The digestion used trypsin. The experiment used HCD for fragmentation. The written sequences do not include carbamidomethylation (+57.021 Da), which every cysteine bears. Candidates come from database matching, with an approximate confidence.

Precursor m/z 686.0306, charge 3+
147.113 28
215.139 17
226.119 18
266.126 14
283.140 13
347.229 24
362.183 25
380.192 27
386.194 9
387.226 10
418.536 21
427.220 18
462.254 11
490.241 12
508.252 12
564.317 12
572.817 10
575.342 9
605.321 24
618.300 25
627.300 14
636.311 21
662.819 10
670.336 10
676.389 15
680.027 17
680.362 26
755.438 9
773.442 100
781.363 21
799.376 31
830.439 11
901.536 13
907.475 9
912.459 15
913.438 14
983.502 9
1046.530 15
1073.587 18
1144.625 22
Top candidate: ELHQQYLAGDKPTLDSLK (0.99)
Molecular formula: C91H146N24O30 | Theoretical neutral mass: 2055.0637 Da | Matched intensity: 82% | Bonds covered: 14 of 17 | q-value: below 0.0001 | Residues the ladder does not order: E1-L2, G9-D10, S16-L17
Annotated peaks:
147.11 y1
215.14 a2
266.13 int. HQ
347.23 y3
362.18 b3-18
380.19 b3
387.23 y7(2+)
427.22 int. PTLD
462.25 y4
490.24 b4-18
508.25 b4
572.82 y11(2+)
575.34 y5
605.32 y16(3+)
618.30 b5-18
636.31 b5
676.39 y6
680.03 parent-18(3+)
680.36 parent-18(3+)+i
755.44 y7-18
773.44 y7
781.36 b6-18
799.38 b6
830.44 y15-17(2+)
901.54 y8
907.48 y16(2+)
912.46 b7
983.50 b8
1073.59 y10
1144.63 y11